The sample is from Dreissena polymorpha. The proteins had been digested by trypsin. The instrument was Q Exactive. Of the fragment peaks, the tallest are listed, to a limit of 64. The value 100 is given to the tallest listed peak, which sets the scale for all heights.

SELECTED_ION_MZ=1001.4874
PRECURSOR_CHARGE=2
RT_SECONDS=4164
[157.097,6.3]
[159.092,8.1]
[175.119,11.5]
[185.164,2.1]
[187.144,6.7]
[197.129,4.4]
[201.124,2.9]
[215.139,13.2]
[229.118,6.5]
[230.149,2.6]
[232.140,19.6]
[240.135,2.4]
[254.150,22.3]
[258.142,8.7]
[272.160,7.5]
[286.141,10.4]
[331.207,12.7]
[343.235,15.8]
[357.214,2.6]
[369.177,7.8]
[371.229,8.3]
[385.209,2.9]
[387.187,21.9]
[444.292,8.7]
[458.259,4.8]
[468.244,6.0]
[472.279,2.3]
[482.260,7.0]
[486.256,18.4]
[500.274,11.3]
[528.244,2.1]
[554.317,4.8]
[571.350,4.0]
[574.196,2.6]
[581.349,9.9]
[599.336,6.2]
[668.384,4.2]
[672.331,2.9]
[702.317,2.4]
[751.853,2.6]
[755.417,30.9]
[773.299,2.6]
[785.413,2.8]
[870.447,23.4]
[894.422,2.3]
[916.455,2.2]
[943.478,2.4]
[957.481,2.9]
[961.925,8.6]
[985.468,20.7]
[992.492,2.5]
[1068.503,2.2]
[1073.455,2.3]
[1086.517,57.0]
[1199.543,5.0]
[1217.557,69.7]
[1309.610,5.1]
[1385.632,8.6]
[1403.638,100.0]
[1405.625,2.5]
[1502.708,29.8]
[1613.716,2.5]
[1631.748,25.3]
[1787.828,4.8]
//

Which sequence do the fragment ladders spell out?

Converting the precursor at m/z 1001.4874 (2+) to neutral mass gives 2000.960 Da.

y ladder from the C-terminus, baseline water + proton = 19.018:
y1 175.119: +156.101 = R
y2 232.140: +57.021 = G
y3 331.207: +99.067 = V
y4 444.292: +113.085 = L/I
y5 581.349: +137.057 = H
y6 668.384: +87.035 = S
y7 755.417: +87.033 = S
y8 870.447: +115.030 = D
y9 985.468: +115.021 = D
y10 1086.517: +101.049 = T
y11 1217.557: +131.040 = M
y12 1403.638: +186.081 = W
y13 1502.708: +99.070 = V
y14 1631.748: +129.040 = E
y16 1787.828: +156.080 = a mass that would fit G + V
From the final y ion to the whole peptide (MH+): 214.14 = a mass that would fit L/I + T

Reading from the N-terminal end, the b series starts at a proton (1.007):
b2 215.139: +214.132 = a mass that would fit L/I + T
b3 272.160: +57.021 = G
b4 371.229: +99.069 = V
b5 500.274: +129.045 = E
b6 599.336: +99.062 = V
b7 785.413: +186.077 = W
b8 916.455: +131.042 = M

Putting the steps together: (214.132 Da)GVEVWMTDDSSHLVGR. This is not a full sequence. I and L are not distinguished.

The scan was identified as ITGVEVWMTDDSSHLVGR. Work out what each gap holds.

214.132: IT, 214.132 by calculation
Peptide mass: 2000.963 Da (calculated).

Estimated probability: 0.99
Annotation: 157.097 is int(GV), 159.092 is imm(W), 175.119 is y1, 187.144 is a2, 197.129 is b2-H2O, 201.124 is int(VE-CO), 215.139 is b2, 229.118 is int(VE), 232.140 is y2, 240.135 is int(TGV-H2O), 254.150 is b3-H2O, 258.142 is int(TGV), 272.160 is b3, 286.141 is int(GVE), 331.207 is y3, 343.235 is a4, 371.229 is b4, 385.209 is int(GVEV), 387.187 is int(TGVE), 444.292 is y4, 472.279 is a5, 482.260 is b5-H2O, 500.274 is b5, 581.349 is y5, 599.336 is b6, 668.384 is y6, 702.317 is y12++, 751.853 is y13++, 755.417 is y7, 785.413 is b7, 870.447 is y8, 894.422 is y16++, 916.455 is b8, 985.468 is y9, 992.492 is prec-H2O++, 1068.503 is y10-H2O, 1086.517 is y10, 1199.543 is y11-H2O, 1217.557 is y11, 1385.632 is y12-H2O, 1403.638 is y12, 1502.708 is y13, 1613.716 is y14-H2O, 1631.748 is y14, 1787.828 is y16